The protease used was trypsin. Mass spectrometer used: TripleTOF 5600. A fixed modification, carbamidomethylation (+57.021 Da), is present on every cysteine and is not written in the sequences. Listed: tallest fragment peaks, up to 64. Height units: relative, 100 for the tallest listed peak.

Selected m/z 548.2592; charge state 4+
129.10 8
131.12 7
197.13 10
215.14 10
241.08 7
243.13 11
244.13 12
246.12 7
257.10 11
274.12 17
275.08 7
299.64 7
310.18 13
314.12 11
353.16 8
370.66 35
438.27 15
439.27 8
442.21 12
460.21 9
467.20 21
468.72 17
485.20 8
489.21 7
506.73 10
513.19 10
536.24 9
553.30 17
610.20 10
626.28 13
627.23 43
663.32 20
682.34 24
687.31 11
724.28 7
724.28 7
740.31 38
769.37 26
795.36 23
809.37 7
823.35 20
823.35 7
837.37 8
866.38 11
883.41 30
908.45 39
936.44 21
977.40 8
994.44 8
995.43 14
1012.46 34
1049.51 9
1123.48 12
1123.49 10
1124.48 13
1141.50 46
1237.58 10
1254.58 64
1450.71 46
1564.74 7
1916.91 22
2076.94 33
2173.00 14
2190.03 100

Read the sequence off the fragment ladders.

Neutral precursor mass: 2189.008 Da, from m/z 548.2592 at charge 4+.

y ions in order from the C-terminus, measured from water plus a proton (19.018):
y2 310.18: +291.16 = possibly K + Y (order not shown)
y3 438.27: +128.09 = K
y4 553.30: +115.03 = D
y5 682.34: +129.04 = E
y6 769.37: +87.03 = S
y7 883.41: +114.04 = N
y8 1012.46: +129.05 = E
y9 1141.50: +129.04 = E
y10 1254.58: +113.08 = L/I
y12 1450.71: +196.13 = possibly P + V (order not shown)
y13 1564.74: +114.03 = N
y 1916.91: +352.17 = an unread stretch
y 2076.94: +160.03 = C(+57.02)
End of the y ladder to MH+: 113.07 = L/I

b ions: N-terminus first, starting mass one proton (1.007):
b2 274.12: +273.11 = possibly C(+57.02) + L/I, or S + W (order not shown)
b4 489.21: +215.09 = possibly N + T, or Q + S (order not shown)
b5 626.28: +137.07 = H
b6 740.31: +114.03 = N
b7 837.37: +97.06 = P
b8 936.44: +99.07 = V
b9 1049.51: +113.07 = L/I

These singly charged ions give only part of the sequence: LC[gap 215.09]HNPVLEENSEDK[gap 291.16]. L is written for L/I.

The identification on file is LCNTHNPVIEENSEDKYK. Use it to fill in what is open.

215.09: NT, 215.091 by calculation
291.16: YK, 291.158 by calculation
Whole peptide: calculated 2189.006 Da, measured 2189.008.

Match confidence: 99%
What each peak is:
* 129.10 = y1-H2O
* 197.13 = int(PV)
* 215.14 = int(IE-CO)
* 243.13 = int(IE)
* 244.13 = int(DK)
* 246.12 = a2
* 274.12 = b2
* 275.08 = int(CN)
* 310.18 = y2
* 353.16 = int(NTH)
* 370.66 = b6 2+
* 438.27 = y3
* 442.21 = y7 2+
* 460.21 = b8-NH3 2+
* 467.20 = int(NTHN)
* 468.72 = b8 2+
* 489.21 = b4
* 506.73 = y8 2+
* 513.19 = int(CNTH)
* 553.30 = y4
* 626.28 = b5
* 682.34 = y5
* 740.31 = b6
* 769.37 = y6
* 809.37 = a7
* 837.37 = b7
* 883.41 = y7
* 908.45 = a8
* 936.44 = b8
* 994.44 = y8-H2O
* 995.43 = y8-NH3
* 1012.46 = y8
* 1049.51 = b9
* 1123.49 = y9-H2O
* 1124.48 = y9-NH3
* 1141.50 = y9
* 1254.58 = y10
* 1450.71 = y12
* 1564.74 = y13
* 1916.91 = y16
* 2076.94 = y17